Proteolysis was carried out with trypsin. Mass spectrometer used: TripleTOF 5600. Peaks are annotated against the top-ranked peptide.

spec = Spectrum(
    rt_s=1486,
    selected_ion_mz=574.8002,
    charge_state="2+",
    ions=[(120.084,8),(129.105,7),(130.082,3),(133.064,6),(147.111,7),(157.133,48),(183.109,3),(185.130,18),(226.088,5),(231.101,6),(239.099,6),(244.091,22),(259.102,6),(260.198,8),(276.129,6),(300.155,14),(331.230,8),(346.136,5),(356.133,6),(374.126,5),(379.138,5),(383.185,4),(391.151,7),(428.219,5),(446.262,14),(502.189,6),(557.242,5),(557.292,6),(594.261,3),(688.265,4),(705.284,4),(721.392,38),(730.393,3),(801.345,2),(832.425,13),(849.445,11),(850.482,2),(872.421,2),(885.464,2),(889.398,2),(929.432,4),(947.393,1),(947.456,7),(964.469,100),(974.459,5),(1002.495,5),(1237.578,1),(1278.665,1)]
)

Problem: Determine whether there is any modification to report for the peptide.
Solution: No.

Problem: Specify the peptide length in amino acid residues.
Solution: It contains 10 residues.

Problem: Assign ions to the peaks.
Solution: 147.11 is y1 +K, 260.20 is y2 +L, 331.23 is y3 +A, 446.26 is y4 +D, 721.39 is y6 +FQ, 849.45 is y7 +Q, 964.47 is y8 +D, 185.13 is b2 +AI, 300.16 is b3 +D, 428.22 is b4 +Q, 889.40 is b8, 1002.50 is b9 +L, 557.29 is y5-NH3, 832.43 is y7-NH3, 947.46 is y8-NH3, 801.35 is b7-NH3, 157.13 is a2, 244.09 is internal-DQ

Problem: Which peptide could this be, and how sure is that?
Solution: AIDQFQDALK
Estimated probability: 0.99

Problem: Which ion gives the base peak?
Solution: Ion: y8. m/z: 964.469. Corresponds to the last 8 residues (DQFQDALK), charge 1+.

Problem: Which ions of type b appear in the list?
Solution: b2, b3, b4, b8 and b9.

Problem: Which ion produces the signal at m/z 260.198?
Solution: You are looking at y2 at m/z 260.198, which corresponds to the last 2 residues (LK), charge 1+.

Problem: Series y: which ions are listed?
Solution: y1, y2, y3, y4, y6, y7 and y8.